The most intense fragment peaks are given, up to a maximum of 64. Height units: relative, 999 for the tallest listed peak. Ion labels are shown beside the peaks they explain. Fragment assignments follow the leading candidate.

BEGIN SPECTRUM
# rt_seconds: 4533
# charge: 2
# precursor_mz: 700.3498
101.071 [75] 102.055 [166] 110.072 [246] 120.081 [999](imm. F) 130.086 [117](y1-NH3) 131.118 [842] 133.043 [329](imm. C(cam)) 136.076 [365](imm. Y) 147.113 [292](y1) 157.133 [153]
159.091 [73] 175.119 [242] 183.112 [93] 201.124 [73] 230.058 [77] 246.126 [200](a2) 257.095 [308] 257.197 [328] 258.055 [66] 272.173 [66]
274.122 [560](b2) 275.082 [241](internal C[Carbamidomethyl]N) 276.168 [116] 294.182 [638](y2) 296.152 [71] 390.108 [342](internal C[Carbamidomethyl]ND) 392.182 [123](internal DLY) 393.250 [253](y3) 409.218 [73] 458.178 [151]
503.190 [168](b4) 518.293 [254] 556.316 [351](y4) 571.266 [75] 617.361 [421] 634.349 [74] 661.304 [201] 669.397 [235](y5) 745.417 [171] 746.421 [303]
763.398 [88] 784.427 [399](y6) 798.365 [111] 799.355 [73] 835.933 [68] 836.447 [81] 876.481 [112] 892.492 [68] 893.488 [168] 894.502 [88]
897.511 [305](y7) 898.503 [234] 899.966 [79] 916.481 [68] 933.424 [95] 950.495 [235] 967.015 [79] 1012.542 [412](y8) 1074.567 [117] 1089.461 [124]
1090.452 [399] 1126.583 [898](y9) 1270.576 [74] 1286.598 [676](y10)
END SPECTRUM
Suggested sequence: IC[Carbamidomethyl]NDLDLYVFK
Match confidence: 0.99
Other contenders: none found
Mods: carbamidomethylation on C2
Monoisotopic mass: 1398.6853 Da
Error: -0.2 ppm
Matched intensity: 53%
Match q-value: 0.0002

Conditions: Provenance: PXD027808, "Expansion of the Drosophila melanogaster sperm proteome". Derived from Drosophila melanogaster. The sample: strain: w1118; material: sperm from seminal vesicles; time: 7 days old; medium: cornmeal medium. The enzyme used for digestion was trypsin. Instrument for these spectra: Q Exactive.